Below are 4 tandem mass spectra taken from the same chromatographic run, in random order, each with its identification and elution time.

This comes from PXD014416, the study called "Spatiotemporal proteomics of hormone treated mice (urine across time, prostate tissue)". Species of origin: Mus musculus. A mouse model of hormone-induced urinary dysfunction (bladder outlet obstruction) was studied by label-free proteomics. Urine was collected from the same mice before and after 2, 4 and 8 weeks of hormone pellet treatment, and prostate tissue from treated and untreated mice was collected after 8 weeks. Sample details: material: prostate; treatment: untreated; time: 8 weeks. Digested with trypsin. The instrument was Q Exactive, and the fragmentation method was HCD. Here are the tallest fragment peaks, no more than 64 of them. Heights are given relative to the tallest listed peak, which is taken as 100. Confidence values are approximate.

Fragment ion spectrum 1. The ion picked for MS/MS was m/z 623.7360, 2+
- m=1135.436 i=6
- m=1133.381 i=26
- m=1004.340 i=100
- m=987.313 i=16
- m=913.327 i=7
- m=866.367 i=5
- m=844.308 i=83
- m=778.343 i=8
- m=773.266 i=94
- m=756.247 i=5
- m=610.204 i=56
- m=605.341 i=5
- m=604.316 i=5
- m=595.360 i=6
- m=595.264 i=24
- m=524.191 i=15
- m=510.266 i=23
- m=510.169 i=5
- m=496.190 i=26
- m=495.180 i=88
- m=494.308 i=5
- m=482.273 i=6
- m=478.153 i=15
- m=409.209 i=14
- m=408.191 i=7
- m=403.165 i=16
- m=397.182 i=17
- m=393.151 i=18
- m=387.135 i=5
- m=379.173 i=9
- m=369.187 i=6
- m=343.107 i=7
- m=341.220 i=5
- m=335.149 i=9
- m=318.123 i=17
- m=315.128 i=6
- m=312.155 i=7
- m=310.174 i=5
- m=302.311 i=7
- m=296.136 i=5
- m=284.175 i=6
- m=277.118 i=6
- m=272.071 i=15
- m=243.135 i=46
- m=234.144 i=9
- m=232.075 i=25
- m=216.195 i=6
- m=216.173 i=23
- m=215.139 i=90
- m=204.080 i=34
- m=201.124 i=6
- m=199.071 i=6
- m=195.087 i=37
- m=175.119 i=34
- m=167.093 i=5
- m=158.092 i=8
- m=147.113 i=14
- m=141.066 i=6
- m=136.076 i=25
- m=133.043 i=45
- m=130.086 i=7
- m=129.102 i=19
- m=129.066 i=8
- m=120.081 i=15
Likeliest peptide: IEC(cam)AYDC(cam)C(cam)R - very high
Assignments:
- m=1135.436 i=6 = n/a
- m=1133.381 i=26 = y8
- m=1004.340 i=100 = y7
- m=987.313 i=16 = y7-NH3
- m=913.327 i=7 = n/a
- m=866.367 i=5 = n/a
- m=844.308 i=83 = y6
- m=778.343 i=8 = n/a
- m=773.266 i=94 = y5
- m=756.247 i=5 = y5-NH3
- m=610.204 i=56 = y4
- m=605.341 i=5 = n/a
- m=604.316 i=5 = n/a
- m=595.360 i=6 = n/a
- m=595.264 i=24 = n/a
- m=524.191 i=15 = n/a
- m=510.266 i=23 = n/a
- m=510.169 i=5 = int. C(cam)AYD
- m=496.190 i=26 = n/a
- m=495.180 i=88 = y3
- m=494.308 i=5 = n/a
- m=482.273 i=6 = n/a
- m=478.153 i=15 = y3-NH3
- m=409.209 i=14 = n/a
- m=408.191 i=7 = n/a
- m=403.165 i=16 = b3
- m=397.182 i=17 = n/a
- m=393.151 i=18 = n/a
- m=387.135 i=5 = y5++
- m=379.173 i=9 = n/a
- m=369.187 i=6 = n/a
- m=343.107 i=7 = n/a
- m=341.220 i=5 = n/a
- m=335.149 i=9 = y2
- m=318.123 i=17 = y2-NH3
- m=315.128 i=6 = n/a
- m=312.155 i=7 = n/a
- m=310.174 i=5 = n/a
- m=302.311 i=7 = n/a
- m=296.136 i=5 = n/a
- m=284.175 i=6 = n/a
- m=277.118 i=6 = n/a
- m=272.071 i=15 = n/a
- m=243.135 i=46 = b2
- m=234.144 i=9 = n/a
- m=232.075 i=25 = int. C(cam)A
- m=216.195 i=6 = n/a
- m=216.173 i=23 = n/a
- m=215.139 i=90 = a2
- m=204.080 i=34 = int. C(cam)A-CO
- m=201.124 i=6 = n/a
- m=199.071 i=6 = n/a
- m=195.087 i=37 = n/a
- m=175.119 i=34 = y1
- m=167.093 i=5 = n/a
- m=158.092 i=8 = y1-NH3
- m=147.113 i=14 = n/a
- m=141.066 i=6 = n/a
- m=136.076 i=25 = immonium Y
- m=133.043 i=45 = immonium C(cam)
- m=130.086 i=7 = n/a
- m=129.102 i=19 = n/a
- m=129.066 i=8 = n/a
- m=120.081 i=15 = n/a
Recorded at 21.6 min

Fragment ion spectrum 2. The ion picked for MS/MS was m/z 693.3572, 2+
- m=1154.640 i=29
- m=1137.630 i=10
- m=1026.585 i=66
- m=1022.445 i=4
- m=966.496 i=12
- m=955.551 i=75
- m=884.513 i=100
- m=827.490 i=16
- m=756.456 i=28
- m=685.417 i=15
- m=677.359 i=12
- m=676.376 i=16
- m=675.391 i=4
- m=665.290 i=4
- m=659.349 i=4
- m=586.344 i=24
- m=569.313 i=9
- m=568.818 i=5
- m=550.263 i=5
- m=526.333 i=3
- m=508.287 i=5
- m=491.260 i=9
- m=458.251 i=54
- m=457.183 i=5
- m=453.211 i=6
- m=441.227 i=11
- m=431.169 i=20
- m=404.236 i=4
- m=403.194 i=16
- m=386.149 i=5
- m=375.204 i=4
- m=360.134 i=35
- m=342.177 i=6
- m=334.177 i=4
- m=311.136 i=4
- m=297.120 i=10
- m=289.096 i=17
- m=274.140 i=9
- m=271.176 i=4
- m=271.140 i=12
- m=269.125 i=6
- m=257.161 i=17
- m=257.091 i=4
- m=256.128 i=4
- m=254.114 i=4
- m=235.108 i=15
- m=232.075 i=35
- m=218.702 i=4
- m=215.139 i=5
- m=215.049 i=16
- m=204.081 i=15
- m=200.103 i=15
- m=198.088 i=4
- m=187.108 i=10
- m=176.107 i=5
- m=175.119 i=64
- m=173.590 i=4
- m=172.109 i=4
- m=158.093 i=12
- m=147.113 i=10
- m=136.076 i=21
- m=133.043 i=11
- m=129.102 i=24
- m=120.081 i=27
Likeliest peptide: AC(cam)QAAGAAVKPWR - very high
Assignments:
- m=1154.640 i=29 = y11
- m=1137.630 i=10 = y11-NH3
- m=1026.585 i=66 = y10
- m=1022.445 i=4 = n/a
- m=966.496 i=12 = n/a
- m=955.551 i=75 = y9
- m=884.513 i=100 = y8
- m=827.490 i=16 = y7
- m=756.456 i=28 = y6
- m=685.417 i=15 = y5
- m=677.359 i=12 = n/a
- m=676.376 i=16 = n/a
- m=675.391 i=4 = n/a
- m=665.290 i=4 = n/a
- m=659.349 i=4 = n/a
- m=586.344 i=24 = y4
- m=569.313 i=9 = y4-NH3
- m=568.818 i=5 = n/a
- m=550.263 i=5 = n/a
- m=526.333 i=3 = n/a
- m=508.287 i=5 = n/a
- m=491.260 i=9 = n/a
- m=458.251 i=54 = y3
- m=457.183 i=5 = n/a
- m=453.211 i=6 = n/a
- m=441.227 i=11 = y3-NH3
- m=431.169 i=20 = b4
- m=404.236 i=4 = n/a
- m=403.194 i=16 = n/a
- m=386.149 i=5 = n/a
- m=375.204 i=4 = n/a
- m=360.134 i=35 = b3
- m=342.177 i=6 = n/a
- m=334.177 i=4 = n/a
- m=311.136 i=4 = n/a
- m=297.120 i=10 = n/a
- m=289.096 i=17 = int. C(cam)Q
- m=274.140 i=9 = n/a
- m=271.176 i=4 = n/a
- m=271.140 i=12 = int. QAA
- m=269.125 i=6 = n/a
- m=257.161 i=17 = n/a
- m=257.091 i=4 = n/a
- m=256.128 i=4 = n/a
- m=254.114 i=4 = n/a
- m=235.108 i=15 = n/a
- m=232.075 i=35 = b2
- m=218.702 i=4 = n/a
- m=215.139 i=5 = n/a
- m=215.049 i=16 = n/a
- m=204.081 i=15 = a2
- m=200.103 i=15 = int. QA
- m=198.088 i=4 = n/a
- m=187.108 i=10 = n/a
- m=176.107 i=5 = n/a
- m=175.119 i=64 = y1
- m=173.590 i=4 = n/a
- m=172.109 i=4 = int. QA-CO
- m=158.093 i=12 = y1-NH3
- m=147.113 i=10 = n/a
- m=136.076 i=21 = n/a
- m=133.043 i=11 = immonium C(cam)
- m=129.102 i=24 = n/a
- m=120.081 i=27 = n/a
Recorded at 29.9 min

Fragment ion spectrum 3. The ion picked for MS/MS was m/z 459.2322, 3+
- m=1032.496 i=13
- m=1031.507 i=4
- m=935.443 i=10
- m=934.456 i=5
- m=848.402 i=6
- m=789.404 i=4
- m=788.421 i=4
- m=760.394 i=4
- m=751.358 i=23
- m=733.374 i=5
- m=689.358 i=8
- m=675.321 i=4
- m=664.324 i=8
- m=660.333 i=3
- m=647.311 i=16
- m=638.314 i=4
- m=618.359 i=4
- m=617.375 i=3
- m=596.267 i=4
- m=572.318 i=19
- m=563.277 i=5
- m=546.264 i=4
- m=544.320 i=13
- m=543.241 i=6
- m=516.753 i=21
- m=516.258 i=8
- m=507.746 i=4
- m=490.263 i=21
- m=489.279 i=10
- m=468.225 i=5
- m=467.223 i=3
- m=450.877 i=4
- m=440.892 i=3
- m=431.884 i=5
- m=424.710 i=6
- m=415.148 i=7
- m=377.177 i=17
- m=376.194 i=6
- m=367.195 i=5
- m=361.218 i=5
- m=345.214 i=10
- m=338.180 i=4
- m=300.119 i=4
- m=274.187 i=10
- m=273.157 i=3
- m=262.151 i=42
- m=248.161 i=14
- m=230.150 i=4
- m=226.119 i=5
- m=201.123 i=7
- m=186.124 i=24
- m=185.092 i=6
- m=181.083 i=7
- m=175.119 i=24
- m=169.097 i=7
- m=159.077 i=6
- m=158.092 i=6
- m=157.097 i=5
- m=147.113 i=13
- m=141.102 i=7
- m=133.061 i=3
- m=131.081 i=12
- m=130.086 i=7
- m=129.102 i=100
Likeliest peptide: ASGKPSDDKLN(deam)SR - very high
Assignments:
- m=1032.496 i=13 = y9
- m=1031.507 i=4 = n/a
- m=935.443 i=10 = y8
- m=934.456 i=5 = n/a
- m=848.402 i=6 = y7
- m=789.404 i=4 = n/a
- m=788.421 i=4 = n/a
- m=760.394 i=4 = n/a
- m=751.358 i=23 = n/a
- m=733.374 i=5 = n/a
- m=689.358 i=8 = n/a
- m=675.321 i=4 = n/a
- m=664.324 i=8 = n/a
- m=660.333 i=3 = n/a
- m=647.311 i=16 = n/a
- m=638.314 i=4 = n/a
- m=618.359 i=4 = y5
- m=617.375 i=3 = n/a
- m=596.267 i=4 = n/a
- m=572.318 i=19 = n/a
- m=563.277 i=5 = n/a
- m=546.264 i=4 = n/a
- m=544.320 i=13 = n/a
- m=543.241 i=6 = int. PSDDK
- m=516.753 i=21 = y9++
- m=516.258 i=8 = n/a
- m=507.746 i=4 = y9-H2O++
- m=490.263 i=21 = y4
- m=489.279 i=10 = n/a
- m=468.225 i=5 = y8++
- m=467.223 i=3 = n/a
- m=450.877 i=4 = n/a
- m=440.892 i=3 = n/a
- m=431.884 i=5 = n/a
- m=424.710 i=6 = y7++
- m=415.148 i=7 = int. PSDD
- m=377.177 i=17 = y3
- m=376.194 i=6 = n/a
- m=367.195 i=5 = y6++
- m=361.218 i=5 = n/a
- m=345.214 i=10 = n/a
- m=338.180 i=4 = n/a
- m=300.119 i=4 = int. PSD
- m=274.187 i=10 = n/a
- m=273.157 i=3 = int. SGK
- m=262.151 i=42 = y2
- m=248.161 i=14 = n/a
- m=230.150 i=4 = n/a
- m=226.119 i=5 = n/a
- m=201.123 i=7 = n/a
- m=186.124 i=24 = n/a
- m=185.092 i=6 = n/a
- m=181.083 i=7 = n/a
- m=175.119 i=24 = y1
- m=169.097 i=7 = n/a
- m=159.077 i=6 = b2
- m=158.092 i=6 = y1-NH3
- m=157.097 i=5 = n/a
- m=147.113 i=13 = n/a
- m=141.102 i=7 = n/a
- m=133.061 i=3 = n/a
- m=131.081 i=12 = a2
- m=130.086 i=7 = n/a
- m=129.102 i=100 = n/a
Recorded at 11.5 min

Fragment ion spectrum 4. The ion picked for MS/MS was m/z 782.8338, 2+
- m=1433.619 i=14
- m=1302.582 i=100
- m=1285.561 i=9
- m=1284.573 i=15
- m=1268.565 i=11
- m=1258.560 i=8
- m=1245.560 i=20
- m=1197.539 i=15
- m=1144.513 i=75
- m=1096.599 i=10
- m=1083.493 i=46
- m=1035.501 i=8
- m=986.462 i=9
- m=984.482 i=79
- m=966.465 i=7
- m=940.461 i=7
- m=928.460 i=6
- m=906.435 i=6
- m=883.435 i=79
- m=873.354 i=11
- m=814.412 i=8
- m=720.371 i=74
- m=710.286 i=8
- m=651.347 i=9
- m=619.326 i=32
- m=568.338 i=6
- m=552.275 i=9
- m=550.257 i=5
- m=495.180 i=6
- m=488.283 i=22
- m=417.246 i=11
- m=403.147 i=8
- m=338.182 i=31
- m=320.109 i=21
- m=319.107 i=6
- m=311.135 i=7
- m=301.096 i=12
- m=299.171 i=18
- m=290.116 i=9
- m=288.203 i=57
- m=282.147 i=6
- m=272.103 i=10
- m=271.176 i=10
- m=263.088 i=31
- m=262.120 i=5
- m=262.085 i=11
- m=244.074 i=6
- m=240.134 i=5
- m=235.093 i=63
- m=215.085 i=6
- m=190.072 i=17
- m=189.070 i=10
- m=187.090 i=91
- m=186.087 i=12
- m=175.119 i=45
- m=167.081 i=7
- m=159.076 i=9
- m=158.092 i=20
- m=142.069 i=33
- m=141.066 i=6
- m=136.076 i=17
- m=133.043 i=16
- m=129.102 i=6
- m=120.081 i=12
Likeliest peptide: MMGTC(cam)TYTMAELR - very high
Assignments:
- m=1433.619 i=14 = y12
- m=1302.582 i=100 = y11
- m=1285.561 i=9 = y11-NH3
- m=1284.573 i=15 = y11-H2O
- m=1268.565 i=11 = n/a
- m=1258.560 i=8 = n/a
- m=1245.560 i=20 = y10
- m=1197.539 i=15 = n/a
- m=1144.513 i=75 = y9
- m=1096.599 i=10 = n/a
- m=1083.493 i=46 = n/a
- m=1035.501 i=8 = n/a
- m=986.462 i=9 = n/a
- m=984.482 i=79 = y8
- m=966.465 i=7 = y8-H2O
- m=940.461 i=7 = n/a
- m=928.460 i=6 = n/a
- m=906.435 i=6 = n/a
- m=883.435 i=79 = y7
- m=873.354 i=11 = n/a
- m=814.412 i=8 = n/a
- m=720.371 i=74 = y6
- m=710.286 i=8 = n/a
- m=651.347 i=9 = n/a
- m=619.326 i=32 = y5
- m=568.338 i=6 = n/a
- m=552.275 i=9 = n/a
- m=550.257 i=5 = n/a
- m=495.180 i=6 = n/a
- m=488.283 i=22 = y4
- m=417.246 i=11 = y3
- m=403.147 i=8 = b4-H2O
- m=338.182 i=31 = n/a
- m=320.109 i=21 = b3
- m=319.107 i=6 = int. GTC(cam)
- m=311.135 i=7 = n/a
- m=301.096 i=12 = int. GTC(cam)-H2O
- m=299.171 i=18 = n/a
- m=290.116 i=9 = int. MGT
- m=288.203 i=57 = y2
- m=282.147 i=6 = n/a
- m=272.103 i=10 = n/a
- m=271.176 i=10 = y2-NH3
- m=263.088 i=31 = b2
- m=262.120 i=5 = n/a
- m=262.085 i=11 = int. TC(cam)
- m=244.074 i=6 = int. TC(cam)-H2O
- m=240.134 i=5 = n/a
- m=235.093 i=63 = a2
- m=215.085 i=6 = n/a
- m=190.072 i=17 = n/a
- m=189.070 i=10 = int. MG
- m=187.090 i=91 = n/a
- m=186.087 i=12 = n/a
- m=175.119 i=45 = y1
- m=167.081 i=7 = n/a
- m=159.076 i=9 = int. GT
- m=158.092 i=20 = y1-NH3
- m=142.069 i=33 = n/a
- m=141.066 i=6 = int. GT-H2O
- m=136.076 i=17 = immonium Y
- m=133.043 i=16 = immonium C(cam)
- m=129.102 i=6 = n/a
- m=120.081 i=12 = n/a
Recorded at 59.7 min